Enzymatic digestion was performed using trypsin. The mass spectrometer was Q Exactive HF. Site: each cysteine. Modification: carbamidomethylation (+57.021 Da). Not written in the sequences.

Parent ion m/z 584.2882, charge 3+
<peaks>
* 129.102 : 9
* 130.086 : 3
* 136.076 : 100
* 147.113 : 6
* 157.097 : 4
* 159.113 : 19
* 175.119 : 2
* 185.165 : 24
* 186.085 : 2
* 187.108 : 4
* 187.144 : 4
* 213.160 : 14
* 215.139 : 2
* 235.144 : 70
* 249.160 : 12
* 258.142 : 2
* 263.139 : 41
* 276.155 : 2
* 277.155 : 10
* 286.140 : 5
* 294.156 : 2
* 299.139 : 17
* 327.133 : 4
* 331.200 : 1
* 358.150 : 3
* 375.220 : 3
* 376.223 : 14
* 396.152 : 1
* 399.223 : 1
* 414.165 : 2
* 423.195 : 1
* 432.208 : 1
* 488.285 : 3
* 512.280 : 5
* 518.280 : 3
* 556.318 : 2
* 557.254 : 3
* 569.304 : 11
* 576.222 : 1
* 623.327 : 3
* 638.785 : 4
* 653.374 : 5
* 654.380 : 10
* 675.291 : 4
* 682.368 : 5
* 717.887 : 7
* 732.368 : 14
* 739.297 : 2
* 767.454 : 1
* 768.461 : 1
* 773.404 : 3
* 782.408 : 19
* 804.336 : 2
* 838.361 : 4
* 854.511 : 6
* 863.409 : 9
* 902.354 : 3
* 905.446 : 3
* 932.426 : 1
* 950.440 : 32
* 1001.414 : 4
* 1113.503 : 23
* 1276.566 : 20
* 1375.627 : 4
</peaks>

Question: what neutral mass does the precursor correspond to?
With 1.00728 as the proton mass, (m/z − 1.00728) × 3 = 1749.843 Da.

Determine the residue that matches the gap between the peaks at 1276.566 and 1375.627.
The spacing of 99.061 matches valine (V), whose residue mass is 99.068.

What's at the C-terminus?
K = lysine.

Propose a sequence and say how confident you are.
VYIVYYSMYGHVEK, probability 99%

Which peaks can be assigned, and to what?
[(129.102, "y1-H2O"), (130.086, "y1-NH3"), (136.076, "imm Y"), (147.113, "y1"), (185.165, "int IV-CO"), (213.160, "int IV"), (235.144, "a2"), (249.160, "int YI-CO"), (258.142, "y2-H2O"), (263.139, "b2"), (276.155, "y2"), (277.155, "int YI"), (294.156, "int GHV"), (299.139, "int YY-CO"), (327.133, "int YY"), (358.150, "int YGH"), (375.220, "y3"), (376.223, "b3"), (414.165, "int YYS"), (423.195, "int GHVE"), (432.208, "y7²⁺"), (512.280, "y4"), (557.254, "y9²⁺"), (569.304, "y5"), (638.785, "y10²⁺"), (732.368, "y6"), (863.409, "y7"), (932.426, "y8-H2O"), (950.440, "y8"), (1113.503, "y9"), (1276.566, "y10"), (1375.627, "y11")]

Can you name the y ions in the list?
y1, y2, y3, y4, y5, y6, y7, y8, y9, y10 and y11.

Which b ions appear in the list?
b2 and b3.

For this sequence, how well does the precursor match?
m/z (calc) = 584.2885; error = -0.5 ppm.

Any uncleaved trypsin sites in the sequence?
No site was missed.